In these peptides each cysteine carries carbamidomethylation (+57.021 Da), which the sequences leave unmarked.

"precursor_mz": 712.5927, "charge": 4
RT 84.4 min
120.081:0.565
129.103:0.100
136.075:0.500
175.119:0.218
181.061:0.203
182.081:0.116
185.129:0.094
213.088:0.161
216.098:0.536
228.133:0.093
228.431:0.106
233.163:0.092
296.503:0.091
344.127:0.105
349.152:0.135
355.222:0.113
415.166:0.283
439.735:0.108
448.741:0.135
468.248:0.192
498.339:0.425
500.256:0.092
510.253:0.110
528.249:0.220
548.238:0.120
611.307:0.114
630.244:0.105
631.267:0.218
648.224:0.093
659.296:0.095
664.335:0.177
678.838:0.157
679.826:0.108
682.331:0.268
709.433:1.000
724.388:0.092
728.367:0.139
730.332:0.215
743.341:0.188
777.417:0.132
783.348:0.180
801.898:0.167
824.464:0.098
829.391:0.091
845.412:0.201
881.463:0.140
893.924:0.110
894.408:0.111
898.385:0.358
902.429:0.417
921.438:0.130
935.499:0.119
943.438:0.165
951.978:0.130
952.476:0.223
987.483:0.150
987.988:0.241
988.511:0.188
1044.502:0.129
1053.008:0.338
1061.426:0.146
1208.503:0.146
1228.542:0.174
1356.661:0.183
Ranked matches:
1. SQPDMAIMAVNSFVKDCEDPNPLIR (99%)
Mods: only the fixed ones | Theoretical neutral mass: 2846.3401 Da | Precursor error: +0.6 ppm | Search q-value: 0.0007 | From protein: AP-2 complex subunit beta (Ap2b1, P62944) | Location: 79-103 | Taxon: Rattus norvegicus
Fragment matches:
709.433,y6
120.081,imm. F
216.098,b2
498.339,y4
902.429,y15(2+)
1053.008,y18(2+)
415.166,int(PDMA)
987.988,y17(2+) iso1
952.476,y16(2+) iso1
528.249,int(PDMAI)
175.119,y1
845.412,y14(2+)
468.248,y8-H2O(2+)
743.341,b7
1356.661,y11
1228.542,y10
801.898,y13(2+)
213.088,int(PD)
678.838,y11(2+)
987.483,y17(2+)
728.367,y12(2+)
349.152,int(NSF)
951.978,y16(2+)
1044.502,b10
935.499,y8-H2O
355.222,y6(2+)
893.924,y15-NH3(2+)
630.244,b6
344.127,int(PDM)
824.464,y7
185.129,int(AI)

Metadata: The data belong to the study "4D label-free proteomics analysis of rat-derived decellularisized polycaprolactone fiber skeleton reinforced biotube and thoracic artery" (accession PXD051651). Species: Rattus norvegicus. Conditions of this sample: material: decellularized polycaprolactone fiber reinforced biotube. Protease for the digest: trypsin. The mass spectrometer used was Orbitrap Fusion, with HCD as the fragmentation method.